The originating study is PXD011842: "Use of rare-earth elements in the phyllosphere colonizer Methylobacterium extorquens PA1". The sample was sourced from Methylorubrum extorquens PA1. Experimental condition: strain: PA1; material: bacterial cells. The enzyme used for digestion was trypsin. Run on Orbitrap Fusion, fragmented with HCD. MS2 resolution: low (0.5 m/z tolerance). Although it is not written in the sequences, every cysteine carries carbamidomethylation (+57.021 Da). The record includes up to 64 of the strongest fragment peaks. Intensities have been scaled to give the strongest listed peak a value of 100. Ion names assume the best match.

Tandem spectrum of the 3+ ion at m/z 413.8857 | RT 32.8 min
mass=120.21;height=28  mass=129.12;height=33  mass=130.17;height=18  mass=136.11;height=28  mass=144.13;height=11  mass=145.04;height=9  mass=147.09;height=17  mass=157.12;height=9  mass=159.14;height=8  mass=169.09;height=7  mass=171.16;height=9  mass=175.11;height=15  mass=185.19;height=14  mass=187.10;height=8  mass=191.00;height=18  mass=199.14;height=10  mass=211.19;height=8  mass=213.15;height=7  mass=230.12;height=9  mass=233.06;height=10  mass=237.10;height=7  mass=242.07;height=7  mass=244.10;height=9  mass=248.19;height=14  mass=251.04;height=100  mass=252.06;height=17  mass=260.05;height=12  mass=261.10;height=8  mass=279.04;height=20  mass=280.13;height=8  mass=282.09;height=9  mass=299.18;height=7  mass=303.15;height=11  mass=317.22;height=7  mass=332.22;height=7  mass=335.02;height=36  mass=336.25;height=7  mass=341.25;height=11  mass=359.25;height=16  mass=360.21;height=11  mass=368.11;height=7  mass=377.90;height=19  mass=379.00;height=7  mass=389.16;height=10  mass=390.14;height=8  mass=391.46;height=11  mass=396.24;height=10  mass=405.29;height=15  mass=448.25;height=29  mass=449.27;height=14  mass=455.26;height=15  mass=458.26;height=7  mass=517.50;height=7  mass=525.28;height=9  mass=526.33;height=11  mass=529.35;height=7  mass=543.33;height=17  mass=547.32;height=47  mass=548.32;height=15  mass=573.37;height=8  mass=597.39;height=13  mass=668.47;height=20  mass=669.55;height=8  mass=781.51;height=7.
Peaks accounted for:
175.11  y1
389.16  y3
526.33  y4
597.39  y5
299.18  y5(2+)
668.47  y6
335.02  y6(2+)
781.51  y7
391.46  y7(2+)
455.26  y9(2+)
260.05  b3
230.12  b6(2+)
242.07  b3-18
669.55  y6 13C
Ranked matches: {"SGDAGALAAHLTR": "99%"}
PTMs: none; Elemental formula: C51H86N18O18; Monoisotopic mass: 1238.6367 Da; Precursor mass error: -1.2 ppm; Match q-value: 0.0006; Observed mass: 1238.635 Da; Residues whose order the peaks leave open: S1-D3, G5-A6, L11-T12